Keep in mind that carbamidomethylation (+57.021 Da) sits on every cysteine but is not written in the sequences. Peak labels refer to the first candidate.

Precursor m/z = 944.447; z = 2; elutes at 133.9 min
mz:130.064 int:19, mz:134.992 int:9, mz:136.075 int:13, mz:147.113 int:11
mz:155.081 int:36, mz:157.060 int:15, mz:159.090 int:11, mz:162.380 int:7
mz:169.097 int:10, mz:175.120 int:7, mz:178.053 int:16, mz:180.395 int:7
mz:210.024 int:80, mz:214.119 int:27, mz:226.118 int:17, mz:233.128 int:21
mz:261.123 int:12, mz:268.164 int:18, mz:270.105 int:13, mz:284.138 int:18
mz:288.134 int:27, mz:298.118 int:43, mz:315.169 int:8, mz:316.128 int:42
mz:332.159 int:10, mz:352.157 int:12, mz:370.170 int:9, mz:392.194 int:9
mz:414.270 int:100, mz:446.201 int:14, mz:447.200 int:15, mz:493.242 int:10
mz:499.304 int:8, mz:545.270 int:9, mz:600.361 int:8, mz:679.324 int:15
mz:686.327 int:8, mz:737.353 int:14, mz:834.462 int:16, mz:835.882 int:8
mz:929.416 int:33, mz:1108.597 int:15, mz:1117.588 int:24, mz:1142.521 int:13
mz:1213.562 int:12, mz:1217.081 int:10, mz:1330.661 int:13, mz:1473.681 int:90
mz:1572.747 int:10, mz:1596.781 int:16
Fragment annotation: 136.075 -> Imm-Y | 147.113 -> y1 | 159.090 -> Imm-W | 288.134 -> a2 | 298.118 -> b2-18 | 316.128 -> b2 | 332.159 -> int. PYA | 392.194 -> y3 | 446.201 -> int. PYAN | 493.242 -> y4 | 545.270 -> int. PYANV | 679.324 -> y5 | 929.416 -> y7 | 1142.521 -> y9 | 1213.562 -> y10 | 1473.681 -> y12 | 1572.747 -> y13
Best match: EWVPYANVSYWTMNK
P(correct): 90%
Modifications: none
Share of listed intensity explained: 38%
Cleavages seen: 9 of 14
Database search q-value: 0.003
Observed mass: 1886.879 Da
Order taken from the database: E1-W2, P4-Y5, N7-V8, S9-Y10, M13-N14

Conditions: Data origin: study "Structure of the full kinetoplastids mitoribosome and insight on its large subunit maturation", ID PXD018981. Organisms in this study: Leishmania tarentolae and Trypanosoma cruzi cruzi. The proteins had been digested by trypsin. Which instrument? Q Exactive.